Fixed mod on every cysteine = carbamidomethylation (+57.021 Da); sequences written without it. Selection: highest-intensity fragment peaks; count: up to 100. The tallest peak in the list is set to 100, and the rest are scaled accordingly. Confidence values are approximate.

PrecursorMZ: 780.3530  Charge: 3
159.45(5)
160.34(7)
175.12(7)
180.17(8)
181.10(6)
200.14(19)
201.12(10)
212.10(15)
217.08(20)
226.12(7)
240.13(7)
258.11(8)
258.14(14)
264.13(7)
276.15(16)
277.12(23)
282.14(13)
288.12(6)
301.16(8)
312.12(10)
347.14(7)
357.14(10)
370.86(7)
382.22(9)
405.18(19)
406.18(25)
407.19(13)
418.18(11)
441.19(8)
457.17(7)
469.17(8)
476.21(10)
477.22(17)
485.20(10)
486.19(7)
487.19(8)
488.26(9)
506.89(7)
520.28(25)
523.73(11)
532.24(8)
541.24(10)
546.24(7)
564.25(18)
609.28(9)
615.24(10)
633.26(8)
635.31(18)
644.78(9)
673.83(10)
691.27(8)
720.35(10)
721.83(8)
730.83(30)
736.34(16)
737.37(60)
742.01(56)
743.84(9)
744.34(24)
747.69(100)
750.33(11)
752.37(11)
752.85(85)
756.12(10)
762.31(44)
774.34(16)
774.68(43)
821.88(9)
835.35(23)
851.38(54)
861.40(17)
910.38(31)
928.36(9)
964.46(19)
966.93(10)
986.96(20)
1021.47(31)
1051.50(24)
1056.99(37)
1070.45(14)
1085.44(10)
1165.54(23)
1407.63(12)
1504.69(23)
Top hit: KAS[+79.9663]SLMHPNQNSITDDIMEK (likely, 65%) or KASS[+79.9663]LMHPNQNSITDDIMEK (long shot, 35%)
The fragments leave the site open.
Assigned peaks (first sequence): 276.15 is y2, 407.19 is y3, 520.28 is y4, 635.31 is y5, 750.33 is y6, 851.38 is y7, 964.46 is y8, 1051.50 is y9, 1165.54 is y10, 1407.63 is y12, 1504.69 is y13, 752.85 is y13++, 986.96 is y17++, 1070.45 is y18++, 200.14 is b2, 835.35 is b7, 418.18 is b7++, 523.73 is b9++, 644.78 is b11++, 910.38 is b16++, 966.93 is b17++, 258.14 is y2-H2O, 743.84 is y13-H2O++, 744.34 is y13-NH3++, 1021.47 is y18-H3PO4++, 1056.99 is y19-H3PO4++, 737.37 is b7-H3PO4, 861.40 is b16-H3PO4++, 747.69 is p-H3PO4+++, 774.34 is p-H2O+++, 774.68 is p-NH3+++, 201.12 is int(SL), 212.10 is int(PN), 217.08 is int(TD), 477.22 is int(HPNQ), 541.24 is int(PNQNS)

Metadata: The study's record names Saccharomyces cerevisiae and Homo sapiens. Acquired on Orbitrap Fusion Lumos.